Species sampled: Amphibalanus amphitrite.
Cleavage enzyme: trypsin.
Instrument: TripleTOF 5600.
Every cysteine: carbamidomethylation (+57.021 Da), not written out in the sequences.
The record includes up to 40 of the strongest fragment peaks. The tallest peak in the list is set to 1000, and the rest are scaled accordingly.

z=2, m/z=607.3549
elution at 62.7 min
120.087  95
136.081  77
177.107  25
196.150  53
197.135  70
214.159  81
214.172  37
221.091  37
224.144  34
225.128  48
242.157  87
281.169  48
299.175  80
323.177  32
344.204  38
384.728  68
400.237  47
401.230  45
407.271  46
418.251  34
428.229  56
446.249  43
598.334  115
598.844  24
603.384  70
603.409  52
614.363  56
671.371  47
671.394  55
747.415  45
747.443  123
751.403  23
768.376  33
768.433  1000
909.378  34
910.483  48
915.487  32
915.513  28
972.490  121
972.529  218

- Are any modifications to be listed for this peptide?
  No modifications to list.

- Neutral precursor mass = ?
  1212.695 Da, where the mass equals 2 times (m/z − 1.00728).

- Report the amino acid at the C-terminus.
  Residue: arginine (R).

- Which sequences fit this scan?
    QLGFPGPAVATR (99%)

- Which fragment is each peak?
  768.433,y8+
972.529,y10+
598.334,p-H2O++
242.157,b2+
214.159,a2+
299.175,b3+
384.728,y8++
614.363,y6+
428.229,b4-H2O+
671.394,y7+
281.169,b3-H2O+
225.128,b2-NH3+
446.249,b4+
418.251,a4+
224.144,b2-H2O+
768.376,b8+
323.177,internal PGPA
915.513,y9+
598.844,p-NH3++
751.403,b8-NH3+

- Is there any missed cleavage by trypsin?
  No.

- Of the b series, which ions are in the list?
  b2, b3, b4 and b8.

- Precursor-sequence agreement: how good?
  We calculate m/z 607.3380, so the error is +27.8 ppm.

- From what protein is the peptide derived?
  Lysyl oxidase 1 (A0A1U9XB32), residues 110 to 121.